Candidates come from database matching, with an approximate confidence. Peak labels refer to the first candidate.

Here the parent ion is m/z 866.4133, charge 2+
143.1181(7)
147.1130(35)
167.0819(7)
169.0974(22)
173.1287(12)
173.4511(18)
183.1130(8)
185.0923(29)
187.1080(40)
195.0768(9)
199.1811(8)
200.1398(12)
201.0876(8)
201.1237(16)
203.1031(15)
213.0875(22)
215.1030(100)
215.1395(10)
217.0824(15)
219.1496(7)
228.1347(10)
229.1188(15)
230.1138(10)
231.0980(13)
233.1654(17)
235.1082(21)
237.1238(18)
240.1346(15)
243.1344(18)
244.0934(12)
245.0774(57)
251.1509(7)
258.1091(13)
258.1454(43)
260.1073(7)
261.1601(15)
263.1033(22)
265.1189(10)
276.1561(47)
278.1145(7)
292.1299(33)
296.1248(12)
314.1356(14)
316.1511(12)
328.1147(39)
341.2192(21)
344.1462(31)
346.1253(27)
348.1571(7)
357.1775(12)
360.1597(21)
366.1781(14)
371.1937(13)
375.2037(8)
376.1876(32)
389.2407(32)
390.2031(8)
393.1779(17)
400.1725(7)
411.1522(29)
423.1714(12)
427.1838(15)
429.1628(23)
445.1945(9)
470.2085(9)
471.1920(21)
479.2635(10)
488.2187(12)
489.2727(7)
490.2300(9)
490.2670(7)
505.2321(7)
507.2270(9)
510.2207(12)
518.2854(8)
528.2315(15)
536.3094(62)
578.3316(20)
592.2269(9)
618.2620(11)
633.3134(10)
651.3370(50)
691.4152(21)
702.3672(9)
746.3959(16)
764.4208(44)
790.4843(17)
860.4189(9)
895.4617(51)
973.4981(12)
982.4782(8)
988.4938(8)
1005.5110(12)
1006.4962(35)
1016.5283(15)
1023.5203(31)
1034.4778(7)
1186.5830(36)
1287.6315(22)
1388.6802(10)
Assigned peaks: 147.1130 [y1 +K], 276.1561 [y2 +E], 389.2407 [y3 +L], 536.3094 [y4 +F], 651.3370 [y5 +D], 764.4208 [y6 +L], 895.4617 [y7 +M], 1023.5203 [y8 +Q], 1186.5830 [y9 +Y], 1287.6315 [y10 +T], 1388.6802 [y11 +T], 215.1030 [b2 +VD], 344.1462 [b3 +E], 445.1945 [b4 +T], 258.1454 [y2-H2O], 1005.5110 [y8-H2O], 1006.4962 [y8-NH3], 427.1838 [b4-H2O], 528.2315 [b5-H2O], 187.1080 [a2], 316.1511 [a3], 185.0923 [TT-H2O internal], 201.1237 [LD-CO internal], 203.1031 [TT internal], 213.0875 [ET-H2O internal], 215.1395 [LE-CO internal], 217.0824 [DE-CO internal], 229.1188 [LD internal], 231.0980 [ET internal], 233.1654 [FL-CO internal], 235.1082 [DF-CO internal], 237.1238 [TY-CO internal], 243.1344 [LE internal], 245.0774 [DE internal], 260.1073 [QM internal], 261.1601 [FL internal], 263.1033 [DF internal], 265.1189 [TY internal], 292.1299 [YQ internal], 328.1147 [DET-H2O internal], 346.1253 [DET internal], 360.1597 [MLD internal], 376.1876 [LDF internal], 390.2031 [FLE internal], 393.1779 [TYQ internal], 423.1714 [YQM internal], 488.2187 [QMLD internal], 489.2727 [LDFL internal], 505.2321 [DFLE internal], 507.2270 [MLDF internal]
Leading candidate: VDETTYQMLDFLEK (confident, 99%)
Chemical formula: C77H118N16O27S
Calculated mass: 1730.8073 Da
Intensity explained: 68%
Bonds covered: 12 of 13
Protein: UTP--glucose-1-phosphate uridylyltransferase (galU, D5REW6)
Residues: 187-200

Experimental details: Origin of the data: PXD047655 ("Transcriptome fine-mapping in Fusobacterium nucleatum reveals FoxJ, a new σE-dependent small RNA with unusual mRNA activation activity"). Biological source: Fusobacterium nucleatum subsp. nucleatum ATCC 23726. Sample conditions: strain: ATCC 23726; material: cells; genome: NZ_CP028109.1. The peptides come from proteins digested with trypsin. Acquisition: HCD on Orbitrap Fusion.